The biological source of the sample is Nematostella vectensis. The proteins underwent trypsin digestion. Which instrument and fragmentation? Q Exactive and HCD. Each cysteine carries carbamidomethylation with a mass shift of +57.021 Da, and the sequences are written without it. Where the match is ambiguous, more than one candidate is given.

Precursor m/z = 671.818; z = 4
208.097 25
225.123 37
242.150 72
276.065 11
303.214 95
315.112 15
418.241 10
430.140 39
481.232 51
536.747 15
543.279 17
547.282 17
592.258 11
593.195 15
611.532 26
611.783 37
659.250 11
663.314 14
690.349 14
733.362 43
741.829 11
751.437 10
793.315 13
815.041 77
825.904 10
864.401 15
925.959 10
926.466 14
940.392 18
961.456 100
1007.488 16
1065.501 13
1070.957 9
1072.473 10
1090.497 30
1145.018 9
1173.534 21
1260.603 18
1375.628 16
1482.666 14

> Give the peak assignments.
m/z 303.21: y2 +KR
m/z 418.24: y3 +D
m/z 547.28: y4 +E
m/z 733.36: y5 +W
m/z 864.40: y6 +M
m/z 961.46: y7 +P
m/z 481.23: y7^2+
m/z 1090.50: y8 +E
m/z 1260.60: y10 +GI
m/z 1375.63: y11 +D
m/z 825.90: y13^2+ +FK
m/z 925.96: y15^2+ +SL
m/z 1007.49: y16^2+ +Y
m/z 1145.02: y18^2+ +CD
m/z 1173.53: y19^2+ +G
m/z 815.04: y20^3+ +P
m/z 611.53: y20^4+
m/z 242.15: b2 +LQ
m/z 536.75: y8-H2O^2+
m/z 225.12: b2-NH3
m/z 276.07: internal CD
m/z 315.11: internal PGC
m/z 430.14: internal PGCD
m/z 659.25: internal PMWED
m/z 611.78: y20^4+ isotope
m/z 926.47: y15^2+ isotope

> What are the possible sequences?
LQPGCDYSLFKDGIEPMWEDKR (firm, 99%)